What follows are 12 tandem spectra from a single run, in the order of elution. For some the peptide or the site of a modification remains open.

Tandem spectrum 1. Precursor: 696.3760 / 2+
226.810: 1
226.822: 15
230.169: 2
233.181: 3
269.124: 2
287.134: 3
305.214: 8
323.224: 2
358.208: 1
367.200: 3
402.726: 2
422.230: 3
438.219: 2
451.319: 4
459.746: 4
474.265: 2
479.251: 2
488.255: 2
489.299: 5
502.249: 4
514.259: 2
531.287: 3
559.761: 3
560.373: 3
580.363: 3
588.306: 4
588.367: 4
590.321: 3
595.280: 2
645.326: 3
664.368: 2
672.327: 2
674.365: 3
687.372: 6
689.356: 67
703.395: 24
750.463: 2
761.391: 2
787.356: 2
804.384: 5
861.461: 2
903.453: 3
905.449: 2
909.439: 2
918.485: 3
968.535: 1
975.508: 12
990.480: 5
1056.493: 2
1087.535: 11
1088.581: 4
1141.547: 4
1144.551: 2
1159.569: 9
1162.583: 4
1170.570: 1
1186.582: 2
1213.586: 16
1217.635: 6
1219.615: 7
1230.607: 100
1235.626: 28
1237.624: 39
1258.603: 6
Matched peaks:
mz,ion
474.265,y4
531.287,y5
588.306,y6
689.356,y7
804.384,y8
903.453,y9
990.480,y10
489.299,b2
588.367,b3
703.395,b4
861.461,b6
918.485,b7
975.508,b8
1088.581,b9
1217.635,b10
287.134,y2-NH3
514.259,y5-NH3
672.327,y7-NH3
787.356,y8-NH3
560.373,a3
687.372,precursor-H2O++
305.214,intact tag
Candidate: [TMTpro]-PSVDTGGGLER - confident, 99%
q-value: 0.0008 | Residues whose order the peaks leave open: none

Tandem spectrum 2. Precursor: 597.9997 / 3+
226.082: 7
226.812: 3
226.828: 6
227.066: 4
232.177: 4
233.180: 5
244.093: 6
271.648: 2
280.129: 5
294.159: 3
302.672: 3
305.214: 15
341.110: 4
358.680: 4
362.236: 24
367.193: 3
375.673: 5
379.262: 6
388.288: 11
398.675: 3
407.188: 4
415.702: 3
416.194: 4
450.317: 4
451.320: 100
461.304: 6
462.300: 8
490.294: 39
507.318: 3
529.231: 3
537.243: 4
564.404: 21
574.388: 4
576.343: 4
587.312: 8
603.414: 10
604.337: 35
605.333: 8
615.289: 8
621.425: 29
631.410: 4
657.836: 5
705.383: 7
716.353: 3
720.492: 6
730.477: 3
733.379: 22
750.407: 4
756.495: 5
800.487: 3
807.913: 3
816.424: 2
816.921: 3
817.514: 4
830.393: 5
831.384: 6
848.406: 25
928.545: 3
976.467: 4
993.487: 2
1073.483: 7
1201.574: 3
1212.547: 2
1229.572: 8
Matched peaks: -
Candidate: no reliable match

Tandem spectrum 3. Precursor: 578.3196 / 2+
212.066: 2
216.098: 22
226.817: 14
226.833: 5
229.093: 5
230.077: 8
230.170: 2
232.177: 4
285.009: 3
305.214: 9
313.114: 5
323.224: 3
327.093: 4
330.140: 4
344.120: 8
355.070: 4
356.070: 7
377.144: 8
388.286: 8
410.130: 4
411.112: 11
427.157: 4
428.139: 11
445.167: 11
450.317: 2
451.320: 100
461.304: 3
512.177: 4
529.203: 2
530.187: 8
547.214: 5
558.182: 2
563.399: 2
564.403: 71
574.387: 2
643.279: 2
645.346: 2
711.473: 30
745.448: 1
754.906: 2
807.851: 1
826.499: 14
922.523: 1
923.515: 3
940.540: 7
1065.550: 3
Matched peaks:
mz,ion
451.320,y1
564.403,y2
711.473,y3
826.499,y4
940.540,y5
216.098,b2
330.140,b3
445.167,b4
922.523,y5-H2O
923.515,y5-NH3
313.114,b3-NH3
427.157,b4-H2O
428.139,b4-NH3
229.093,internal NN
230.077,internal ND
344.120,internal NND
377.144,internal NDF
305.214,intact tag
Candidate: TNNDFLK[TMTpro] - confident, 98%
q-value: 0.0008 | Residues whose order the peaks leave open: T1-N2

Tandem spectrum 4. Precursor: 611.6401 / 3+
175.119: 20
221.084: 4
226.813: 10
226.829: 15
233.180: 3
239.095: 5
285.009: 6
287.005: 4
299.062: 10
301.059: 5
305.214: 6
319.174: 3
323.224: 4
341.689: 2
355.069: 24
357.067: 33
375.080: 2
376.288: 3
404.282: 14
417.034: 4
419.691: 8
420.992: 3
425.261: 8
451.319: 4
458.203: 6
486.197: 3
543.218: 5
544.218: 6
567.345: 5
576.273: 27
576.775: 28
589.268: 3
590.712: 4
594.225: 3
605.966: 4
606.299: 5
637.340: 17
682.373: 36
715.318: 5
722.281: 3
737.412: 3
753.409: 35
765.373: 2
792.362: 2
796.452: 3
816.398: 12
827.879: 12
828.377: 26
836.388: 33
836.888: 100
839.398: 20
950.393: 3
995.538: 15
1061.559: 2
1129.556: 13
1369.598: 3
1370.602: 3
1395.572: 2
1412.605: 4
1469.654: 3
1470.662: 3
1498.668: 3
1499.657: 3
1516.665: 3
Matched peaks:
mz,ion
175.119,y1
589.268,y5
816.398,y7
576.273,y10++
715.318,y12++
404.282,b1
567.345,b2
682.373,b3
753.409,b4
458.203,y4-NH3
950.393,y8-NH3
1412.605,y12-NH3
376.288,a1
605.966,precursor-NH3+++
305.214,intact tag
576.775,y10++ isotope
606.299,precursor-NH3+++ isotope
Candidate: [TMTpro]-VYDALEVQNGNER and a sodium ion in place of a proton (+21.982 Da), position not fixed by the fragments - probable, 90%

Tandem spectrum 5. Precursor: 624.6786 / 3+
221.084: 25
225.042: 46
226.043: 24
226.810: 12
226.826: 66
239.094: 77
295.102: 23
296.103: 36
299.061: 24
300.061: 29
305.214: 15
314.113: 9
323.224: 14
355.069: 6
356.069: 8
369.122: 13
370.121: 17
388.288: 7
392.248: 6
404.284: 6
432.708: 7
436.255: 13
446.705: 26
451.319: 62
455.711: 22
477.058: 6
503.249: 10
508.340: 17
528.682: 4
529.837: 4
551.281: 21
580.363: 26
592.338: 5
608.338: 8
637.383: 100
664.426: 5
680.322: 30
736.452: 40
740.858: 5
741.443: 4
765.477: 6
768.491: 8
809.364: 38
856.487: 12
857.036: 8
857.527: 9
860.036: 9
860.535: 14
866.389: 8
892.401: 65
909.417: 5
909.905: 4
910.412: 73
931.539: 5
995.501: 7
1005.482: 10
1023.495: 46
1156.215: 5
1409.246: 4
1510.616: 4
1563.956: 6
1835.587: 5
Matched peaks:
mz,ion
451.319,y1
580.363,y2
637.383,y3
736.452,y4
436.255,b1
551.281,b2
680.322,b3
809.364,b4
910.412,b5
1023.495,b6
892.401,b5-H2O
1005.482,b6-H2O
995.501,a6
305.214,intact tag
Candidate: [TMTpro]-MDEETLIVGQ[Deamidated]K[TMTpro] - confident, 99%
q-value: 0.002 | Residues whose order the peaks leave open: none

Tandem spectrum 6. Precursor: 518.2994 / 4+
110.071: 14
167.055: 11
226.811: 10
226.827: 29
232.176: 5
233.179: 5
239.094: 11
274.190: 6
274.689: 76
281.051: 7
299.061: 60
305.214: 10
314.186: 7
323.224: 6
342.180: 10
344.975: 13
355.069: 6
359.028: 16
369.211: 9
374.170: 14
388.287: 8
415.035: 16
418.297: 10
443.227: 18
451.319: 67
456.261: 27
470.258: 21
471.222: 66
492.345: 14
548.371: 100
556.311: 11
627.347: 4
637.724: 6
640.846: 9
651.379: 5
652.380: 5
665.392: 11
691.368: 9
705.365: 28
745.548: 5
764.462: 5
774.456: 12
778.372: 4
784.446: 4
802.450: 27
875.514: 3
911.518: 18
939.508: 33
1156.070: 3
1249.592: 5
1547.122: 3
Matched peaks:
mz,ion
451.319,y1
548.371,y2
274.689,y2++
418.297,b1
665.392,b3
802.450,b4
939.508,b5
470.258,b5++
640.846,b8++
705.365,b9++
784.446,b4-H2O
774.456,a4
911.518,a5
342.180,internal PPF
374.170,internal PFE
471.222,internal PPFE
110.071,immonium H
305.214,intact tag
Candidate: [TMTpro]-LGW[Trp->Kynurenin]HHPPFEIPK[TMTpro] - probable, 90%
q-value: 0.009 | Residues whose order the peaks leave open: G2-W3, P6-F8

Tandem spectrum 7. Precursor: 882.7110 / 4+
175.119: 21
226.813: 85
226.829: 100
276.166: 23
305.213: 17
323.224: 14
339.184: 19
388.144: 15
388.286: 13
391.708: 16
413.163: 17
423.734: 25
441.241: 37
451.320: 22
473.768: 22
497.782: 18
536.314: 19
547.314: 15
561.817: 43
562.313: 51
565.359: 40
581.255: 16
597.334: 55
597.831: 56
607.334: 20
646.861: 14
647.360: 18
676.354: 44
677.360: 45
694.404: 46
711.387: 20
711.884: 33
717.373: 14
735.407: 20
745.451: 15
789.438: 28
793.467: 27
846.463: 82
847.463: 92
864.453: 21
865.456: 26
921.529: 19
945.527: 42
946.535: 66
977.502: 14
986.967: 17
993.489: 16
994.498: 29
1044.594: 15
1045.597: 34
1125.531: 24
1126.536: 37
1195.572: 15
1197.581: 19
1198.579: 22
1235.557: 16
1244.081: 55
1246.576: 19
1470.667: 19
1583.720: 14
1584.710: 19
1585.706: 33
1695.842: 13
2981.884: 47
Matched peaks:
mz,ion
451.320,y1
565.359,y2
694.404,y3
793.467,y4
921.529,y5
391.708,b5++
441.241,b6++
497.782,b7++
561.817,b8++
597.334,b9++
646.861,b10++
711.387,b11++
305.213,intact tag
562.313,b8++ isotope
597.831,b9++ isotope
647.360,b10++ isotope
711.884,b11++ isotope
Candidate: [TMTpro]-HGGPEVLQAVEFTPADPAENEIQVENK[TMTpro] selected as M+1 - possible, 60% / [TMTpro]-HGGPEVLQAVEFTPADPAEN[Deamidated]EIQVENK[TMTpro] - unlikely, 10% / [TMTpro]-HGGPEVLQ[Deamidated]AVEFTPADPAENEIQVENK[TMTpro] - unlikely, 10%

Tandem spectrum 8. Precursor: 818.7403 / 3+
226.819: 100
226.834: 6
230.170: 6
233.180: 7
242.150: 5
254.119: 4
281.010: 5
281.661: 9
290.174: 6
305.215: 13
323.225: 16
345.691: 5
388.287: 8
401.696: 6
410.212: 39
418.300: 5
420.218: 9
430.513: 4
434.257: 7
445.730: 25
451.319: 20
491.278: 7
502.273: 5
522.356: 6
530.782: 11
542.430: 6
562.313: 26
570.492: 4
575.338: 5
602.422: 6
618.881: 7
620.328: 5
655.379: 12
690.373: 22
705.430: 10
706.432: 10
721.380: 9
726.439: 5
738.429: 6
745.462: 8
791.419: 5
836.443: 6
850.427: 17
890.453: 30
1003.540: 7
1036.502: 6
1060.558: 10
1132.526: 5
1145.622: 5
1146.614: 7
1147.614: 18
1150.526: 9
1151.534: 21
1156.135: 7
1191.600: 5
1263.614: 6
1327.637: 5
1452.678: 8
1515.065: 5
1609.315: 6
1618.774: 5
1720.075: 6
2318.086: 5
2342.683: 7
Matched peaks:
mz,ion
420.218,y4
620.328,y6
721.380,y7
850.427,y8
1150.526,y11
1263.614,y12
434.257,b1
491.278,b2
562.313,b3
690.373,b4
890.453,b6
1003.540,b7
1060.558,b8
1191.600,b9
1132.526,y11-H2O
1618.774,y16-NH3
242.150,internal ALG
305.215,intact tag
Candidate: [TMTpro]-EGAQEALGMLDNAQ[Deamidated]TSISGTR - confident, 98%
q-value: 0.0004 | Residues whose order the peaks leave open: E5-A6, D11-A13, S16-I17, S18-R21

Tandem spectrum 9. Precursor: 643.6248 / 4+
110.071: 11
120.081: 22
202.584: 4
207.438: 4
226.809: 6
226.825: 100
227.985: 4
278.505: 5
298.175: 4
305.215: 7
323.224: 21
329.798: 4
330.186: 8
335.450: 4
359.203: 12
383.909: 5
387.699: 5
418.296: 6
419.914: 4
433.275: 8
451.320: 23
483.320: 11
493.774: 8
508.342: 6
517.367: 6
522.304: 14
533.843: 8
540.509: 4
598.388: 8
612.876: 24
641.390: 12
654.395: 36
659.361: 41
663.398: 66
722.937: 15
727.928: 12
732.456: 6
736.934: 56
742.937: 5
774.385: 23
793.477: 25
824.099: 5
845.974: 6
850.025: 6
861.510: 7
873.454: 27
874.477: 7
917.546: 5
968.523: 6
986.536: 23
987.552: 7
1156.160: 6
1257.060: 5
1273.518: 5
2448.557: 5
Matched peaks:
mz,ion
522.304,y4
659.361,y5
330.186,y5++
774.385,y6
387.699,y6++
873.454,y7
986.536,y8
493.774,y8++
483.320,b3++
533.843,b4++
612.876,b6++
663.398,b7++
736.934,b8++
793.477,b9++
850.025,b10++
968.523,y8-H2O
654.395,b7-H2O++
727.928,b8-H2O++
110.071,immonium H
120.081,immonium F
305.215,intact tag
Candidate: [TMTpro]-K[TMTpro]LDTTGTFILVDHSIFR - confident, 99%
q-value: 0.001 | Residues whose order the peaks leave open: K1-D3, T5-G6, S14-R17

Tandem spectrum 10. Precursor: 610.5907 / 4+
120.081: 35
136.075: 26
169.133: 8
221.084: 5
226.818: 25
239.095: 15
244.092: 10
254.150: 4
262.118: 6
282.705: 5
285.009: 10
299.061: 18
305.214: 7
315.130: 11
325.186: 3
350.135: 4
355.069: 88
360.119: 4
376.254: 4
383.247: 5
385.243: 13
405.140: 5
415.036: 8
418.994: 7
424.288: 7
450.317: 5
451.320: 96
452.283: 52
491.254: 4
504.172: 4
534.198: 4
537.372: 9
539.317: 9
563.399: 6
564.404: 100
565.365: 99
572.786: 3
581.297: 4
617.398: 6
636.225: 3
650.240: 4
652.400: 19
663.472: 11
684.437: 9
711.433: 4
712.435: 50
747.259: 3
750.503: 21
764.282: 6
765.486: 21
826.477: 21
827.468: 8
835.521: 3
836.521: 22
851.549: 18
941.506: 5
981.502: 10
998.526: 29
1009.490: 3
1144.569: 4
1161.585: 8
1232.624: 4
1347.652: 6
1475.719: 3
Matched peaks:
mz,ion
451.320,y1
564.404,y2
282.705,y2++
663.472,y3
750.503,y4
851.549,y5
452.283,b1
565.365,b2
712.435,b3
826.477,b4
941.506,b5
998.526,b6
1161.585,b7
1232.624,b8
1347.652,b9
1475.719,b10
981.502,b6-NH3
1144.569,b7-NH3
424.288,a1
537.372,a2
684.437,a3
244.092,internal DQ
262.118,internal FN
315.130,internal ADQ
350.135,internal YAD
120.081,immonium F
136.075,immonium Y
305.214,intact tag
Candidate: [TMTpro]-FLFNN[Deamidated]GYADQITSVLK[TMTpro] - probable, 95%
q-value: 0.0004 | Residues whose order the peaks leave open: none

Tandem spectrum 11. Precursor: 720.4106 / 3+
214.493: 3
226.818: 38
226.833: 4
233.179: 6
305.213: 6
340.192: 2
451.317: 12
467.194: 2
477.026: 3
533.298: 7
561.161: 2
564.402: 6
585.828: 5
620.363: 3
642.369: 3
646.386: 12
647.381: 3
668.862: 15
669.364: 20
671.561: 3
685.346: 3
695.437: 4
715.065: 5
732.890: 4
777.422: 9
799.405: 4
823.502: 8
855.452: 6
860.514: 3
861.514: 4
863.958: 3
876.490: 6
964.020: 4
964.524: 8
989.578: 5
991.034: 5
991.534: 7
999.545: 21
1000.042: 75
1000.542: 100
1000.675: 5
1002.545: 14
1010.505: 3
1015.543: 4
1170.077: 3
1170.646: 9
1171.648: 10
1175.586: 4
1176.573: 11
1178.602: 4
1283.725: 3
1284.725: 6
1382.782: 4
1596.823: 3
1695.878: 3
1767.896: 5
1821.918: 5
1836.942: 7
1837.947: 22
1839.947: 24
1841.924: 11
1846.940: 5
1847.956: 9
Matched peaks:
mz,ion
451.317,y1
564.402,y2
695.437,y3
823.502,y4
1170.646,y7
585.828,y7++
1283.725,y8
642.369,y8++
1382.782,y9
533.298,b3
646.386,b4
777.422,b5
876.490,b6
989.578,b7
305.213,intact tag
1171.648,y7 isotope
Candidate: [TMTpro]-GGNLMVLPLDQMLK[TMTpro] and a sodium ion in place of a proton (+21.982 Da), position not fixed by the fragments - probable, 90%

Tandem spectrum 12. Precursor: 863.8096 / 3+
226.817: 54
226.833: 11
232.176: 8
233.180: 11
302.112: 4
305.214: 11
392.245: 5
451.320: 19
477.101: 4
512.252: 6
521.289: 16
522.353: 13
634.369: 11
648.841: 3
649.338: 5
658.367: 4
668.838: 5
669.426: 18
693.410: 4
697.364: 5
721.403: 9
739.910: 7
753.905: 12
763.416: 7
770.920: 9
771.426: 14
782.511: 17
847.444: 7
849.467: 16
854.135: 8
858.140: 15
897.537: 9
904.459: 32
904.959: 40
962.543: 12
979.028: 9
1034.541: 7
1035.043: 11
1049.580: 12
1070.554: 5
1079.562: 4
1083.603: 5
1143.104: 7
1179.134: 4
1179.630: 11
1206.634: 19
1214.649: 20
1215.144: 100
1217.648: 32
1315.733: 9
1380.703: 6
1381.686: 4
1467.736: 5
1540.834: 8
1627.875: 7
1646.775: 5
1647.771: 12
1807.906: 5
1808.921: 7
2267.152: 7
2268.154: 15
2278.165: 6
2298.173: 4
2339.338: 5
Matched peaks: -
Candidate: unknown

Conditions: The digesting enzyme was trypsin. Tandem mass spectra were obtained on Orbitrap Fusion Lumos.